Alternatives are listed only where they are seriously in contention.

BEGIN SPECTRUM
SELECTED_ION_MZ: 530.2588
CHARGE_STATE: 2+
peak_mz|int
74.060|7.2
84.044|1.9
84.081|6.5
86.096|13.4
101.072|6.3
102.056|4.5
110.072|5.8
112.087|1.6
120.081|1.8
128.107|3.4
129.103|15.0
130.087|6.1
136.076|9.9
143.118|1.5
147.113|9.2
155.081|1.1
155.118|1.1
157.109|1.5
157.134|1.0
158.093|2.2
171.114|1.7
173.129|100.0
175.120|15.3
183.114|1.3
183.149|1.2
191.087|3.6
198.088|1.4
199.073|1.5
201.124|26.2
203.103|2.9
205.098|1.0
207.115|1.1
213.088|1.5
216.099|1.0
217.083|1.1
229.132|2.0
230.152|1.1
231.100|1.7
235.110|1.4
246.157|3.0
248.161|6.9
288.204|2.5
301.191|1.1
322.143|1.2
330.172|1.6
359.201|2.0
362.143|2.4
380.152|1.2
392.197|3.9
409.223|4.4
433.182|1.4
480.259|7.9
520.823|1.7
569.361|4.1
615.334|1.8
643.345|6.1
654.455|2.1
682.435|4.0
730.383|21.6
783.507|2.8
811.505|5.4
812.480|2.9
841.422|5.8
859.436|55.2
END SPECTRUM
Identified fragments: 175.120: y1 +R, 246.157: y2 +A, 409.223: y3 +Y, 480.259: y4 +A, 201.124: b2 +TV, 157.109: y1-H2O, 158.093: y1-NH3, 229.132: y2-NH3, 392.197: y3-NH3, 183.114: b2-H2O, 74.060: a1, 173.129: a2, 199.073: int(ES-H2O), 207.115: int(YA-CO), 217.083: int(ES), 235.110: int(YA), 322.143: int(SYA), 84.044: imm(E-H2O), 102.056: imm(E), 112.087: imm(R-NH3), 136.076: imm(Y)
Proposed sequence: TVESYAYAR - 99%
Mods: none | Calculated monoisotopic mass: 1058.5033 Da | Bond coverage: 5 of 8 | Species: Streptomyces rimosus | Precursor neutral mass: 1058.503 Da | Stretches of unproven order: T1-V2, E3-Y5

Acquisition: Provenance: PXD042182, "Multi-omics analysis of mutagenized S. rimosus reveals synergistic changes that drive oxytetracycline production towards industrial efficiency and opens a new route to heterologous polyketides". Taxonomy: Streptomyces rimosus subsp. rimosus. Conditions of this sample: material: cells. The proteins underwent trypsin digestion. The spectra were recorded on Q Exactive HF. The software merged each recognised isotope cluster into one peak at charge 1.